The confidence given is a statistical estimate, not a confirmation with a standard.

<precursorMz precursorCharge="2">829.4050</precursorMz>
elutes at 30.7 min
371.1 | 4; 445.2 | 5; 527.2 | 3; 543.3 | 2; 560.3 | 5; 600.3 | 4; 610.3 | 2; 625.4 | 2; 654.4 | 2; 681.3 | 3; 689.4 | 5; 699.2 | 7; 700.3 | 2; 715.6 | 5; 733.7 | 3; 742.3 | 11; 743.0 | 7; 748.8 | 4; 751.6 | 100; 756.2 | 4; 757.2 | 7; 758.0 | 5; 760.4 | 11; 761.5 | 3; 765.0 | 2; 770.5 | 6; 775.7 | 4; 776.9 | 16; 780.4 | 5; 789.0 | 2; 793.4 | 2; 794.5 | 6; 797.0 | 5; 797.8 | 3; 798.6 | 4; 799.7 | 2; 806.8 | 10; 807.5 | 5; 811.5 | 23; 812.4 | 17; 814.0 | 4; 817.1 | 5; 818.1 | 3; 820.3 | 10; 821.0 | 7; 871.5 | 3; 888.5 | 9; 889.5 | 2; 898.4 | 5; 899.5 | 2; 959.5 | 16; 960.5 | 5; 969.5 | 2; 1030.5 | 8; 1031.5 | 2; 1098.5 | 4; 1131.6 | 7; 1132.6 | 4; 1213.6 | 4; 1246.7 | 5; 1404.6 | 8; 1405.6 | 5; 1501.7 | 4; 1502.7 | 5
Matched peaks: 445.2 [y4] | 527.2 [b5] | 543.3 [y5-NH3] | 560.3 [y5] | 600.3 [a6] | 610.3 [b6-H2O] | 681.3 [b7-H2O] | 689.4 [y6] | 699.2 [b7] | 700.3 [b7 iso1] | 751.6 [y15++] | 760.4 [y7] | 761.5 [y7 iso1] | 770.5 [b8] | 820.3 [p-H2O++] | 871.5 [y8-NH3] | 888.5 [y8] | 889.5 [y8 iso1] | 898.4 [b9] | 899.5 [b9 iso1] | 959.5 [y9] | 960.5 [y9 iso1] | 969.5 [b10] | 1030.5 [y10] | 1031.5 [y10 iso1] | 1098.5 [b11] | 1131.6 [y11] | 1132.6 [y11 iso1] | 1213.6 [b12] | 1246.7 [y12] | 1404.6 [y14] | 1405.6 [y14 iso1] | 1501.7 [y15] | 1502.7 [y15 iso1]
Proposed sequence: (cam)-VPGTDTAAQAEDLNAK - 85% / another sequence or form - 15%
Chemical formula: C68H112N20O28 | Precursor mass error: -0.0 ppm | Matched intensity: 60% | Bonds covered: 11 of 15 | Organism: Rattus norvegicus

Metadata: Sample origin: Rattus norvegicus. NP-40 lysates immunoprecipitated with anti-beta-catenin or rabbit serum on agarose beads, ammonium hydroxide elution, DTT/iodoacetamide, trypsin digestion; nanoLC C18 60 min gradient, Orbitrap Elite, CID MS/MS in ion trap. The sample: strain: A10 (ATCC CRL-1476); material: aortic vascular smooth muscle cells; medium: high glucose DMEM with 10% fetal bovine serum; treatment: anti-beta-catenin antibody pull-down; extract: immunoprecipitate eluate. Proteins were digested with trypsin. For these measurements the instrument was LTQ Orbitrap Elite and fragmentation was done by CID. Fragments were measured at unit resolution, so match them within 0.5 m/z.